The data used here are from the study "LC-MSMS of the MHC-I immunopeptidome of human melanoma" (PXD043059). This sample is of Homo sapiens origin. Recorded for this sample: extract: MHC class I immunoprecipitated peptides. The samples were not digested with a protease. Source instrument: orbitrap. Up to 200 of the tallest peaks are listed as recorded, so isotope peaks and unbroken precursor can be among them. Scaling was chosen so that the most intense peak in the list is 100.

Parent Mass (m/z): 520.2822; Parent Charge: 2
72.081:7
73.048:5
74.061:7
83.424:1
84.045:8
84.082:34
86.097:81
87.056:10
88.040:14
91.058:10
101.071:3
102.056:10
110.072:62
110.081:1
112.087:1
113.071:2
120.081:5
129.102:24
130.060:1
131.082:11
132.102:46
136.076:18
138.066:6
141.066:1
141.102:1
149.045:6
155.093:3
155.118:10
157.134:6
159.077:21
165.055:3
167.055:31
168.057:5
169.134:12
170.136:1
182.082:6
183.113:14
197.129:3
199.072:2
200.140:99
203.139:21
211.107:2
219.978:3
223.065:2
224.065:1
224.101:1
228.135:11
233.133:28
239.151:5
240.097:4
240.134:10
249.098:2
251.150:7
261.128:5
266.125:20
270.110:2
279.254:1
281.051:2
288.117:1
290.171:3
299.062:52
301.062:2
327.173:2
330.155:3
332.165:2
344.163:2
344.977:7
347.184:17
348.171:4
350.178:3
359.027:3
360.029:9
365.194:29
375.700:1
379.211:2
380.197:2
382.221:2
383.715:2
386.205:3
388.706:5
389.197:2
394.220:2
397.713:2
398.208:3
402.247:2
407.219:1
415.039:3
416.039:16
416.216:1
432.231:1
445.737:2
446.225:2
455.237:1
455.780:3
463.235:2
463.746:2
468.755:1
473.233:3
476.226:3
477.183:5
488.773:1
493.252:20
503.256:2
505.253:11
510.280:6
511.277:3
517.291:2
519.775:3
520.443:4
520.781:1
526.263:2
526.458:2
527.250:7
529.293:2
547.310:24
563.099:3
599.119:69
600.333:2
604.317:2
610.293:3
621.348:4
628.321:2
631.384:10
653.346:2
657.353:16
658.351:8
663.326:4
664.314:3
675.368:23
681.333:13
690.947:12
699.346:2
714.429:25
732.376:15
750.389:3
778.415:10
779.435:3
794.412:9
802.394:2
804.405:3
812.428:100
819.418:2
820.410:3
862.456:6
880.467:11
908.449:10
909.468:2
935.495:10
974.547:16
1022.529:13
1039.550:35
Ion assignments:
  812.428 y7
  200.140 a2
  86.097 imm(L/I)
  110.072 imm(H)
  132.102 y1
  1039.550 parent
  84.082 imm(K-NH3)
  365.194 b3
  547.310 y5
  675.368 y6
  159.077 internal SA
  203.139 y2
  266.125 internal HQ
  493.252 b4
  347.184 b3-H2O
  657.353 y6-H2O
  732.376 b6-H2O
  228.135 b2
  131.082 internal SA-CO
  102.056 imm(E)
  87.056 a1
  794.412 y7-H2O
  84.045 imm(E-H2O)
  658.351 y6-H2O+i
  251.150 internal LH
  621.348 b5
  348.171 b3-NH3
  750.389 b6
  386.205 internal QKE
  290.171 y3
  476.226 b4-NH3
  473.233 internal QKES
  101.071 imm(Q)
  398.208 y7-NH3^2
  394.220 internal HQK
  819.418 b7-H2O
  211.107 b2-NH3
  397.713 y7-H2O^2
  529.293 y5-H2O
  379.211 internal LHQ
  446.225 b8-NH3^2
  604.317 b5-NH3
  375.700 b6^2
  416.216 internal KESA
  141.066 internal SA-H2O
Matches:
1. NLHQKESAL (0.99)
Mods: none
Monoisotopic mass: 1038.5458 Da
Explained intensity: 53%
Bonds covered: 7 of 8
Residues the ladder does not order: N1-L2